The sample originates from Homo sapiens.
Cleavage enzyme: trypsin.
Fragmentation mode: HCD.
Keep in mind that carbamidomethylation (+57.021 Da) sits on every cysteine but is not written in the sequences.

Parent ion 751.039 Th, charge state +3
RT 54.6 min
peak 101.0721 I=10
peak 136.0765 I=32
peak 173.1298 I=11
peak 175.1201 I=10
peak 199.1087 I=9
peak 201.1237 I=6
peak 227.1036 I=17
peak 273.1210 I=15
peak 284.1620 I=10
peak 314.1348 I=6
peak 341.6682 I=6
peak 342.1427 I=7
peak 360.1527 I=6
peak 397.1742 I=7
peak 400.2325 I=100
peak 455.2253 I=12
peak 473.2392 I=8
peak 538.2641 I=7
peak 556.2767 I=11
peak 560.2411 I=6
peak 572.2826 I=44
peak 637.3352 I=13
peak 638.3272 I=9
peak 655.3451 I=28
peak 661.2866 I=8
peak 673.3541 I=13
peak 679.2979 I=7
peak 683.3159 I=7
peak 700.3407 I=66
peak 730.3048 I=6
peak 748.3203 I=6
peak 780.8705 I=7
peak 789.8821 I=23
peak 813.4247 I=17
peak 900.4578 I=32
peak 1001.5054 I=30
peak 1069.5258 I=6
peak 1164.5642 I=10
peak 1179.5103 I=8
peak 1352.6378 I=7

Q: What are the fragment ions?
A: [(175.12, "y1 +R"), (400.23, "y3 +PQ"), (572.28, "y5 +GD"), (700.34, "y6 +Q"), (813.42, "y7 +I"), (900.46, "y8 +S"), (1001.51, "y9 +T"), (1164.56, "y10 +Y"), (789.88, "y14++"), (273.12, "b3 +SGQ"), (360.15, "b4 +S"), (473.24, "b5 +L"), (673.35, "b7 +TV"), (683.32, "y6-NH3"), (341.67, "y6-H2O++"), (780.87, "y14-H2O++"), (342.14, "b4-H2O"), (455.23, "b5-H2O"), (556.28, "b6-H2O"), (655.35, "b7-H2O"), (1069.53, "b11-H2O"), (173.13, "internal SL-CO"), (199.11, "internal PE-CO"), (201.12, "internal SL"), (227.10, "internal PE"), (314.13, "internal PES"), (679.30, "internal PESTYT"), (101.07, "Q immonium"), (136.08, "Y immonium")]

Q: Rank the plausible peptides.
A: SGQSLTVPESTYTSIQGDPQR [confident, 99%]